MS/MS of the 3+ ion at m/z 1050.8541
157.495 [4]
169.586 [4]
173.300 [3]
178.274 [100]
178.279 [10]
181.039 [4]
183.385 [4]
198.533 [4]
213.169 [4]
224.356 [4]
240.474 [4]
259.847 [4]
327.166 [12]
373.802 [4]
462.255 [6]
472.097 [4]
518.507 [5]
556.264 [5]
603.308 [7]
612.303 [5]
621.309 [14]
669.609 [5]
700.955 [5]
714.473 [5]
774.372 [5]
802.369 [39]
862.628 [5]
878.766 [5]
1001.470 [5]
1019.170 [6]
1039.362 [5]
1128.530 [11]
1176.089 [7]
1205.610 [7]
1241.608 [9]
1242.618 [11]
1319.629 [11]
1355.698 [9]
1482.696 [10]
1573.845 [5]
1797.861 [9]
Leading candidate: DRSENSLPTQLISNLYDGGEELEKSEVK, uncertain, 60%
Precursor neutral mass: 3149.540 Da
Annotation:
462.255  y4
1319.629  y12
1482.696  y13 +Y
802.369  b7
1128.530  b10 +PTQ
1241.608  b11 +L
621.309  b11++
612.303  b11-H2O++
774.372  a7
327.166  int(PTQ)
1242.618  b11 13C

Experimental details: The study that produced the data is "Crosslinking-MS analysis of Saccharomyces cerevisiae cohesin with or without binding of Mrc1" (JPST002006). Organism of origin: Saccharomyces cerevisiae. Crosslinking mass spectrometry of purified Saccharomyces cerevisiae cohesin mixed with the replication fork factors Tof1-Csm3 and Chl1, with or without Mrc1, was used to map direct protein contacts between replisome components and cohesin. Crosslinked peptides were enriched by size exclusion chromatography fractionation before LC-MS. The digest was prepared with trypsin. Tandem mass spectra were obtained on Orbitrap Fusion Lumos.